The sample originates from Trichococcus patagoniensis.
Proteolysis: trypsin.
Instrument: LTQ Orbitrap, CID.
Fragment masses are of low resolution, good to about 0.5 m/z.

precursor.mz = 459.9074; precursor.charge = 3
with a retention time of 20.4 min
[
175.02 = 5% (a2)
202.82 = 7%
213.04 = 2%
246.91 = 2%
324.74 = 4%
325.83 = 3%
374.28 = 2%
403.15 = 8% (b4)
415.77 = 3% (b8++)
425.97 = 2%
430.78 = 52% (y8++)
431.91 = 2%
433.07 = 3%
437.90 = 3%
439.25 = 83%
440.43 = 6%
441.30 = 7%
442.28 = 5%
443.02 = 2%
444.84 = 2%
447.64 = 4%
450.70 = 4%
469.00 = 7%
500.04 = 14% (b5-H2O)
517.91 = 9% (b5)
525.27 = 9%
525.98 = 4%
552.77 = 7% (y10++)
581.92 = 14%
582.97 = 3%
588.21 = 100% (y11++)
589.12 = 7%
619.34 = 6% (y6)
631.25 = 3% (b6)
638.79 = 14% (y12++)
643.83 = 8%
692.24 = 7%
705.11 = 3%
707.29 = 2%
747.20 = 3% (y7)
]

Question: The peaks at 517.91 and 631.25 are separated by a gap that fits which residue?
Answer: The two peaks differ by 113.34; this matches leucine or isoleucine (L/I), residue mass 113.08.

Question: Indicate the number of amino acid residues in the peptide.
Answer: A total of 13 residues.

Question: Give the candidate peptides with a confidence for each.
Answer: TTAEDIKAMGNVK
Confidence in the match: confident
Other possibilities: none close

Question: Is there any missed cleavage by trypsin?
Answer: 1 (after K7).